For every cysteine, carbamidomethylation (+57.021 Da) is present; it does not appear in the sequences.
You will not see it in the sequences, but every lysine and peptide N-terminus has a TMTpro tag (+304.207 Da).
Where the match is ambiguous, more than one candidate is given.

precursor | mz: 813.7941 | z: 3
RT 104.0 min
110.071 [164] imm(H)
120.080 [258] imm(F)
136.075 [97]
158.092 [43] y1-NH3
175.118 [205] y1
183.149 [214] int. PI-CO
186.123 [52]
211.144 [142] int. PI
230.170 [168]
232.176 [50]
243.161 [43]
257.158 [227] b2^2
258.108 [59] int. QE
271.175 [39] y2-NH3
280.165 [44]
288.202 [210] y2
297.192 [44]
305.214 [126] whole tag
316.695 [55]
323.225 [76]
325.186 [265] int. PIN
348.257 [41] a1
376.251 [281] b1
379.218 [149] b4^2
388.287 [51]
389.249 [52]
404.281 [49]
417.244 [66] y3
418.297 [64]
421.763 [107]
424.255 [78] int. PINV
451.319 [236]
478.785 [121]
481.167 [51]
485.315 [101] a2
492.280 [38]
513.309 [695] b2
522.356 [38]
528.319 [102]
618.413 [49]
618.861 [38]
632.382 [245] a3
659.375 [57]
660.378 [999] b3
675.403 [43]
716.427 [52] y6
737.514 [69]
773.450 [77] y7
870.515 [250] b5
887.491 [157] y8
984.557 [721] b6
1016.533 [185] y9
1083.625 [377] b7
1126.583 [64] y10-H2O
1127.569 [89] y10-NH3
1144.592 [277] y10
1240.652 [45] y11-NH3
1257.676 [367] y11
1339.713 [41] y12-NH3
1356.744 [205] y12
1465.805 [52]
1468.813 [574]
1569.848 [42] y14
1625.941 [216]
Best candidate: AHFPINVVIQENGSLVEIR
Confidence in the match: secure
Also possible: none close
Mods: only the fixed ones
Mass error: -0.1 ppm
Share of listed intensity explained: 74%
Cleavages seen: 16 of 18
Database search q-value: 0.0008
Measured neutral mass: 2438.360 Da
Termini: one end was not made by the enzyme

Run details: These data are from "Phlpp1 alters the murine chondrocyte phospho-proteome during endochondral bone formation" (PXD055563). The sample was taken from Mus musculus. Sample conditions: material: chondrocytes; extract: total protein (unenriched); fraction: 10. Cleavage enzyme: trypsin. The peptides were measured on Orbitrap Fusion Lumos.